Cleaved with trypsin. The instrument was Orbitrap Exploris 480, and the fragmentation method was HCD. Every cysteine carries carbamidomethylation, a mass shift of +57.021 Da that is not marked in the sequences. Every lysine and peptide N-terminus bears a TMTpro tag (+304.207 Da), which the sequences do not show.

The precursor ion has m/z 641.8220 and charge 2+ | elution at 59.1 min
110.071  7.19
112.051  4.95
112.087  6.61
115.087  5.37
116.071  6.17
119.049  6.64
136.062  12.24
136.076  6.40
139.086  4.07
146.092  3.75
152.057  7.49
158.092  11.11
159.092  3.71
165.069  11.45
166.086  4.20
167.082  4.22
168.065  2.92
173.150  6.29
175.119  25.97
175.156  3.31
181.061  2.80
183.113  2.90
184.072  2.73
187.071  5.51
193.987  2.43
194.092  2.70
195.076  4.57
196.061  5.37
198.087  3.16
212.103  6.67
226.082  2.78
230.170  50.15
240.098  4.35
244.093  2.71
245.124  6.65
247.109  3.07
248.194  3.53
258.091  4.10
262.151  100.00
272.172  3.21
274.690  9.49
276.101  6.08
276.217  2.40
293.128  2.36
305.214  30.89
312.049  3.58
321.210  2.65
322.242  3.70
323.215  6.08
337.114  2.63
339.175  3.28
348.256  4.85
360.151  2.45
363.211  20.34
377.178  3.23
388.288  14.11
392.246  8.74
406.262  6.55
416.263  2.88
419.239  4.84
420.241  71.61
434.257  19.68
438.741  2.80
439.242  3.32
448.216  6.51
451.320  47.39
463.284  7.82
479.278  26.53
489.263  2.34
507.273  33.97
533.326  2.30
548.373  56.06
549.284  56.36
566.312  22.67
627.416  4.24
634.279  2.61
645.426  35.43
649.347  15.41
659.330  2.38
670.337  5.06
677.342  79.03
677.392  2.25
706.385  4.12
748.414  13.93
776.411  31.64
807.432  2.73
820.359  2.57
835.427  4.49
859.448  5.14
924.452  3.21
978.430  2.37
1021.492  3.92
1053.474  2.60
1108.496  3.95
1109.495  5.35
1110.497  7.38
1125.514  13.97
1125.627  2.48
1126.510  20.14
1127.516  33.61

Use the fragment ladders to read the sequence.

The neutral mass calculated from the precursor m/z 641.8220 and charge 2+ is 1281.629 Da.

y series, read from the C-terminus, starting from water plus a proton (19.018):
y1 175.119: +156.101 = R
y2 262.151: +87.032 = S
y3 377.178: +115.027 = D
y4 448.216: +71.038 = A
y? 634.279: +186.063 = perhaps W, or A + D, or E + G (order unknown)
y? 820.359: +186.080 = W
The whole peptide (MH+) lies 462.28 above the last y ion, matching perhaps A + S, or G + T, after taking off the terminal +304.21 (order unknown)

b series, N-terminal residue first, counted from a proton (1.007):
b1 392.246: +391.239 = S with the terminal +304.21
b2 463.284: +71.038 = A
b4 706.385: +243.101 = perhaps D + Q, or E + N, or G + W (order unknown)
b5 835.427: +129.042 = E
b? 1021.492: +186.065 = perhaps W, or A + D, or E + G (order unknown)
The gap from the last b ion to the whole peptide (MH+, less water) is 243.13, which corresponds to perhaps R + S (order unknown)

Across the two ladders, b 706.385 to the complement of y 634.279: 57.02 = G

SAWGEADSR matches; calculated mass 1281.627 Da.

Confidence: 0.99
Marked peaks:
  175.12 y1
  262.15 y2
  377.18 y3
  448.22 y4
  634.28 y6
  820.36 y7
  392.25 b1
  463.28 b2
  706.39 b4
  835.43 b5
  1021.49 b7
  158.09 y1-NH3
  245.12 y2-NH3
  360.15 y3-NH3
  807.43 a5
  112.09 immonium R-NH3
  159.09 immonium W
  305.21 whole tag